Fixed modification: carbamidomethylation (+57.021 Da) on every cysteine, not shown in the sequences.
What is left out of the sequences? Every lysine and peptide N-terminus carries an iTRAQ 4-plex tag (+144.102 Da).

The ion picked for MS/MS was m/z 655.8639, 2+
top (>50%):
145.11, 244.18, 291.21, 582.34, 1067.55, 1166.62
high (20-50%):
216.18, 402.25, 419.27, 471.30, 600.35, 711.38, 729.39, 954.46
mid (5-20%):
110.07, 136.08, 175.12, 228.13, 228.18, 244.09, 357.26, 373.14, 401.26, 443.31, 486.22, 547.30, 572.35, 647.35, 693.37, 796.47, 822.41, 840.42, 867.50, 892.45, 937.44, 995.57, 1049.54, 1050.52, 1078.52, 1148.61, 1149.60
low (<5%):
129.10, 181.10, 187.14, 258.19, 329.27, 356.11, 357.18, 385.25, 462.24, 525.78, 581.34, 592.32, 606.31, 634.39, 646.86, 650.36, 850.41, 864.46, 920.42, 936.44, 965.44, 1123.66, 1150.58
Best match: VLNEEYQK (prob. 99%)
Mods: only the fixed ones; Formula: C53[13C]6H95N13[15N]2O18; Error: +0.8 ppm; Cleavages seen: 7 of 7; Source protein: Na(+)/citrate cotransporter (Slc13a5, Q67BT3); Protein positions: 305-312; Taxon: Mus musculus; Measured neutral mass: 1309.713 Da; Order taken from the database: none
Peaks accounted for: 145.11 tag ion, 291.21 y1, 582.34 y3, 1067.55 y7, 244.18 b1, 954.46 y6, 419.27 y2, 216.18 a1, 402.25 y2-17, 729.39 b5, 711.38 y4, 600.35 b4, 471.30 b3, 840.42 y5, 401.26 y2-18, 822.41 y5-18, 357.26 b2, 647.35 prec-17^2, 373.14 int NEE, 693.37 y4-18, 937.44 y6-17, 1050.52 y7-17, 136.08 imm. Y, 892.45 b6, 572.35 a4, 228.13 int LN, 443.31 a3, 486.22 int LNEE, 244.09 int NE, 1049.54 y7-18, 646.86 prec-18^2, 357.18 int LNE, 329.27 a2, 864.46 a6

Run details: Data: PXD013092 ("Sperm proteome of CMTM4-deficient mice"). The sample was prepared from Mus musculus. Sample details: material: sperm; itraq mix: Cmtm4 knockout and wild type. Protease for the digest: trypsin. Measured on Q Exactive.